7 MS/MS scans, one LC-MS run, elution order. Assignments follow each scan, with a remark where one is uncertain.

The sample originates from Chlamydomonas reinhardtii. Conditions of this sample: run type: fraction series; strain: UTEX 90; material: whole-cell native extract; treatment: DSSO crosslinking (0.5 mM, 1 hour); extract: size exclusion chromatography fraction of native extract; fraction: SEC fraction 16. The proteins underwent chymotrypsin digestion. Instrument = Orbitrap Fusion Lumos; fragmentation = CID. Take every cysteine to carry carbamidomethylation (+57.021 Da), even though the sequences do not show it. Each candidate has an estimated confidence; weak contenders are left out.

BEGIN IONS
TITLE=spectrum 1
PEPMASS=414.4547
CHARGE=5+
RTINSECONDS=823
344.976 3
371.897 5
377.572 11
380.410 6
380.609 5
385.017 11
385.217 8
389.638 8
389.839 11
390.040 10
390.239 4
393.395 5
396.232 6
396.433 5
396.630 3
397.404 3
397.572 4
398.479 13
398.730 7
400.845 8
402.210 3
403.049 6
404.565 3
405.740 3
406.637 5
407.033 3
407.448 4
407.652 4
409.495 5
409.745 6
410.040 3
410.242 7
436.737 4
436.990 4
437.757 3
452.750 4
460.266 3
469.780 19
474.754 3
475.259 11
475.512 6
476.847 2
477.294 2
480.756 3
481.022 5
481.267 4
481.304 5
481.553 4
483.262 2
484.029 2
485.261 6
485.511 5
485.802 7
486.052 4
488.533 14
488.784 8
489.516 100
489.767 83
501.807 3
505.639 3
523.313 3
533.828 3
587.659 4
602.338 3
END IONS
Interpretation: RLVRNGLEKKVEKSRKQ
Estimated confidence: possible, 60%
Could also be: other (possible, 40%)
Marked peaks: y7 2+ 437.757, y8 2+ 501.807, y9 3+ 377.572, b8 2+ 469.780, b9 2+ 533.828

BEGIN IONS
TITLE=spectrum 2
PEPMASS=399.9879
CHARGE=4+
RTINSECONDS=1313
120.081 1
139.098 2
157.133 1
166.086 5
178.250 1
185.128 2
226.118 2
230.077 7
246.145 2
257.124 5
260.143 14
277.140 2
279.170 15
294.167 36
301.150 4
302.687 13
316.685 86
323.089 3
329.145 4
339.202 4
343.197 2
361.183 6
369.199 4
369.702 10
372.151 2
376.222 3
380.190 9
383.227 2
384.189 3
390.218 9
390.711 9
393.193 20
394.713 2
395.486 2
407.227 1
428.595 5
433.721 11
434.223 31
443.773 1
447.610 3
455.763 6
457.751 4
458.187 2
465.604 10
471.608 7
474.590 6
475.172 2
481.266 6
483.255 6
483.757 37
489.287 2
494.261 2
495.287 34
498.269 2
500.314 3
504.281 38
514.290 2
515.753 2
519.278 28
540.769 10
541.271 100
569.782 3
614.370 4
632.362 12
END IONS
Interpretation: IAEKKITSKLLDTH
Estimated confidence: probable, 85%
Could also be: other (unlikely, 15%)
Calculated monoisotopic mass: 1595.9247 Da
Backbone bonds with an ion: 9 of 13
From protein: Proteasome subunit alpha type (CHLRE_10g418100v5, A8ID63)
Marked peaks: y2 257.124, y3 372.151, y7 2+ 407.227, y8 2+ 457.751, y9 2+ 514.290, y9 3+ 343.197, y11 3+ 428.595, y12 3+ 471.608, y13 3+ 495.287, b2 185.128, b9 2+ 500.314, b12 3+ 447.610, a2 157.133, p-H2O 4+ 395.486

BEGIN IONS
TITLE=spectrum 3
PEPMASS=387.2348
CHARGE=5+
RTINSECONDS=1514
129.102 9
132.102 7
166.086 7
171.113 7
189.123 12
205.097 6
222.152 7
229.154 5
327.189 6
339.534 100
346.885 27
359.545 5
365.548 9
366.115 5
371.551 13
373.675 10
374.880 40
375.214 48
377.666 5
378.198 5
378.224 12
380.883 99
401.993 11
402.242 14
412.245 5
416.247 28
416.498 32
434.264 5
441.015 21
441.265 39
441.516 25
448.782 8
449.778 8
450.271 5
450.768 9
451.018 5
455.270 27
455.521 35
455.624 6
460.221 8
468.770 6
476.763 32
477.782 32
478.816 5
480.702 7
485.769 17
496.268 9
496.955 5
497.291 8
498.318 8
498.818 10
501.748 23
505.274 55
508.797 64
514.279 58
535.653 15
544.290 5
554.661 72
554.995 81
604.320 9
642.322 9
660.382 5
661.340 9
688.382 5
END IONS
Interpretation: unidentified

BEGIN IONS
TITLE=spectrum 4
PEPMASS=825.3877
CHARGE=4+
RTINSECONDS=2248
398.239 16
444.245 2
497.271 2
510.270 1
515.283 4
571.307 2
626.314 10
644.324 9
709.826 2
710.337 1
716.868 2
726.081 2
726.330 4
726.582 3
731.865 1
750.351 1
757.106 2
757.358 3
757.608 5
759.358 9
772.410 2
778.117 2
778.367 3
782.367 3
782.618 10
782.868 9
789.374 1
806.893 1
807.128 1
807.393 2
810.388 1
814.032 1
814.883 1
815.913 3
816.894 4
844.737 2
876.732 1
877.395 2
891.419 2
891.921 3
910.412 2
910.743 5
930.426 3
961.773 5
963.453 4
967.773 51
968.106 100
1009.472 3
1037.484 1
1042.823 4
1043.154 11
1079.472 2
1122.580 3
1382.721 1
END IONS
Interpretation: TATHVEENVRETLGEDTCDARRSASDPKPG
Estimated confidence: possible, 60%
Could also be: other (possible, 40%)
Marked peaks: y4 398.239, y11 2+ 571.307, y14 2+ 759.358, y25 3+ 930.426, y26 3+ 963.453, y27 4+ 757.106, y28 4+ 782.367, b5 510.270, b16 2+ 891.419, b19 2+ 1079.472, b23 3+ 876.732, b26 3+ 967.773, b28 3+ 1042.823, b13-H2O 2+ 731.865, y27 4+ isotope 757.358, y27 4+ 2nd isotope 757.608, b16 2+ isotope 891.921, b26 3+ isotope 968.106, b28 3+ isotope 1043.154

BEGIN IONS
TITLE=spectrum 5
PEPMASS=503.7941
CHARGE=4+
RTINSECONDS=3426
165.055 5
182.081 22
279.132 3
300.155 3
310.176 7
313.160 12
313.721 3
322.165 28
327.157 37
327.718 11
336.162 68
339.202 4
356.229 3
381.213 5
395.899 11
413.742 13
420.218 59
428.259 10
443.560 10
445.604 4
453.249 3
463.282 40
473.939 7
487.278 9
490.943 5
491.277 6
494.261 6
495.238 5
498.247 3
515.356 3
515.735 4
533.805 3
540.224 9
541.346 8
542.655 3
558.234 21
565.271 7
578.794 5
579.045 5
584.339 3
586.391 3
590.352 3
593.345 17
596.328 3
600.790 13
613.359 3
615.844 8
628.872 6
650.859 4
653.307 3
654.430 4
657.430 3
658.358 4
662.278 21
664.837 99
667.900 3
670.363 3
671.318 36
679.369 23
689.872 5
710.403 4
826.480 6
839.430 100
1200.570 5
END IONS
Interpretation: ARVTLLGDPTTVQAEAKKL at M+1
Estimated confidence: probable, 90%
Calculated monoisotopic mass: 2010.1473 Da
Backbone bonds with an ion: 5 of 18
From protein: Phosphate acetyltransferase (CHLRE_17g699000v5, A0A2K3CNT9)
Marked peaks: y11 2+ 593.345, y11 3+ 395.899, y12 2+ 650.859, y13 2+ 679.369, y13 3+ 453.249, y14 3+ 490.943, b4 428.259, b5 541.346, b6 654.430, b6 2+ 327.718, b7 2+ 356.229, b8 826.480, b8 2+ 413.742, y11-H2O 2+ 584.339, y13-H2O 2+ 670.363, y14 3+ isotope 491.277

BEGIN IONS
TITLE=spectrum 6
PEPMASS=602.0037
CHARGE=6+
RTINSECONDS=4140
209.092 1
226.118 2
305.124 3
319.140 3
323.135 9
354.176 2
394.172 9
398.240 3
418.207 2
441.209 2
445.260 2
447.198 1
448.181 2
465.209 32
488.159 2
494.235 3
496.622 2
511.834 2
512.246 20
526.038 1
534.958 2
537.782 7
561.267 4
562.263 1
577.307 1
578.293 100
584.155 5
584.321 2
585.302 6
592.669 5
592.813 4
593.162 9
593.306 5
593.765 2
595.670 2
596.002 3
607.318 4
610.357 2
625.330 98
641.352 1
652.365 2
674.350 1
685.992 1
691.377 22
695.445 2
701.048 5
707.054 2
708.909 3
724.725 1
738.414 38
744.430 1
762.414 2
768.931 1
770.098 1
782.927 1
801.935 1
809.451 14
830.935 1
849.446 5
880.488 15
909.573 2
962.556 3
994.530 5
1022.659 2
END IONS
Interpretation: unknown

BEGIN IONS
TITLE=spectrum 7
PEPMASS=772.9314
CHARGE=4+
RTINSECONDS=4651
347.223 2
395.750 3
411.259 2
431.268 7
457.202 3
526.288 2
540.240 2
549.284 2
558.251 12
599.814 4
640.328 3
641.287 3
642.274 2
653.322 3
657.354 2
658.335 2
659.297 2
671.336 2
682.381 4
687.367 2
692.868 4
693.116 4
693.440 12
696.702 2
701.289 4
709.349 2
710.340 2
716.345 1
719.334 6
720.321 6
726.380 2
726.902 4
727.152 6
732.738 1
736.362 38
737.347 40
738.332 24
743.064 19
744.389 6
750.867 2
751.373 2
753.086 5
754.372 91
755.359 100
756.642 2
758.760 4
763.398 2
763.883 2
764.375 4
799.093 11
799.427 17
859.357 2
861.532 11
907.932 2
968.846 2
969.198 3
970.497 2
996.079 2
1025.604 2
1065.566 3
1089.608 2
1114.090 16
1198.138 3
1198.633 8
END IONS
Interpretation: LRLPAAAPAPPPVTKADPNLPPAELLHSSF at M+1
Estimated confidence: possible, 60%
Could also be: other (possible, 40%)
Marked peaks: y10 2+ 549.284, y20 2+ 1065.566, y21 2+ 1114.090, y21 3+ 743.064, y23 2+ 1198.138, y23 3+ 799.093, b7 693.440, b7 2+ 347.223, b8 2+ 395.750, b9 861.532, b9 2+ 431.268, b20 2+ 996.079, y23 3+ isotope 799.427, y23 2+ isotope 1198.633